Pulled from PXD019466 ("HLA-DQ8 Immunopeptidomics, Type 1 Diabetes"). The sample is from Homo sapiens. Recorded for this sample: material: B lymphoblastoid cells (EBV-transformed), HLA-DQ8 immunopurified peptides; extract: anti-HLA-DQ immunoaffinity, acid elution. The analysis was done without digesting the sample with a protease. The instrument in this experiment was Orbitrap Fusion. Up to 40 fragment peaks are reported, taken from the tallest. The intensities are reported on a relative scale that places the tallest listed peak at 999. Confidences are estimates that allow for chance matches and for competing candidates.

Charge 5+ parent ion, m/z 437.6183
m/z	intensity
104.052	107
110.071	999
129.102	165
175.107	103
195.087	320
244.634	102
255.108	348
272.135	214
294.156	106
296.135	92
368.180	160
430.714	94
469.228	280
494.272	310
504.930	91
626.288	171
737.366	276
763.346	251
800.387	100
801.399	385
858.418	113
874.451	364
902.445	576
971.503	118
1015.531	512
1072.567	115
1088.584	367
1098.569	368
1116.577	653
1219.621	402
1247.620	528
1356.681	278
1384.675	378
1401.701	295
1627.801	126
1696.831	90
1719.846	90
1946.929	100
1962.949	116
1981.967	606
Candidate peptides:
1. DRPFERTITMHKDSTGHVG (0.99)
Chemical formula: C92H146N30O30S | Mass error: +0.4 ppm | Share of listed intensity explained: 72% | Bond coverage: 10 of 18 | Precursor neutral mass: 2183.055 Da | Order not fixed by the main ion series: D1-R2, P3-R6, S14-H17, V18-G19
Fragment annotation:
104.052	107	Imm-M
110.071	999	Imm-H
129.102	165	?
175.107	103	y(2)
195.087	320	internal GH
244.634	102	?
255.108	348	b(2)-17
272.135	214	b(2)
294.156	106	y(3)-18
296.135	92	internal TGH
368.180	160	?
430.714	94	?
469.228	280	y(9)^2+
494.272	310	?
504.930	91	b(12)^3+
626.288	171	?
737.366	276	?
763.346	251	?
800.387	100	y(8)
801.399	385	b(6)
858.418	113	?
874.451	364	a(7)
902.445	576	b(7)
971.503	118	?
1015.531	512	b(8)
1072.567	115	?
1088.584	367	a(9)
1098.569	368	b(9)-18
1116.577	653	b(9)
1219.621	402	a(10)
1247.620	528	b(10)
1356.681	278	a(11)
1384.675	378	b(11)
1401.701	295	?
1627.801	126	b(13)
1696.831	90	b(14)-18
1719.846	90	?
1946.929	100	?
1962.949	116	?
1981.967	606	?